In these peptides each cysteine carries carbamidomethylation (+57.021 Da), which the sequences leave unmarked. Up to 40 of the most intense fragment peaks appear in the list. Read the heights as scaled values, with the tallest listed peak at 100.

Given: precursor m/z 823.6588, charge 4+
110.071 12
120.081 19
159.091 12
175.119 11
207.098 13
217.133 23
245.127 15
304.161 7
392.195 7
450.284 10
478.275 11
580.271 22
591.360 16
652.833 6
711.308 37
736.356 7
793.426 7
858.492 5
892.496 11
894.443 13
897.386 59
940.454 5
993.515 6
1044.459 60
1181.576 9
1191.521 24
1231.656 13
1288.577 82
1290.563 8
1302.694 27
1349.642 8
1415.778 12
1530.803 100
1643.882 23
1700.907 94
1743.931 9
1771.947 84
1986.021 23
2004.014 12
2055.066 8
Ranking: {"ILNHIMAVTTHALDIGAMTPFFWMFEER": "99%"}
Theoretical neutral mass: 3290.6079 Da
Share of listed intensity explained: 90%
Bond coverage: 19 of 27
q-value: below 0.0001
From protein: NADH dehydrogenase [ubiquinone] iron-sulfur protein 2, mitochondrial (Ndufs2, Q91WD5)
Taxon: Mus musculus
Observed mass: 3290.606 Da
Order not shown by the fragments: I1-H4, M6-A7, T9-H11, M18-T19, F25-E26
Annotated peaks: 175.119 [y1], 304.161 [y2], 580.271 [y4], 711.308 [y5], 897.386 [y6], 1044.459 [y7], 1191.521 [y8], 1288.577 [y9], 478.275 [b4], 591.360 [b5], 793.426 [b7], 892.496 [b8], 1231.656 [b11], 1302.694 [b12], 1415.778 [b13], 1530.803 [b14], 1643.882 [b15], 1700.907 [b16], 1771.947 [b17], 2004.014 [b19], 1986.021 [b19-H2O], 993.515 [b19-H2O 2+], 450.284 [a4], 217.133 [internal PF-CO], 245.127 [internal PF], 392.195 [internal PFF], 110.071 [imm. H], 120.081 [imm. F], 159.091 [imm. W]

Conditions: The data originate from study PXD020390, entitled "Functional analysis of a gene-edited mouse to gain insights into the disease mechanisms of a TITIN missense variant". The sample was obtained from Mus musculus. Conditions of this sample: material: heart. enzyme=trypsin. Data acquired on Q Exactive.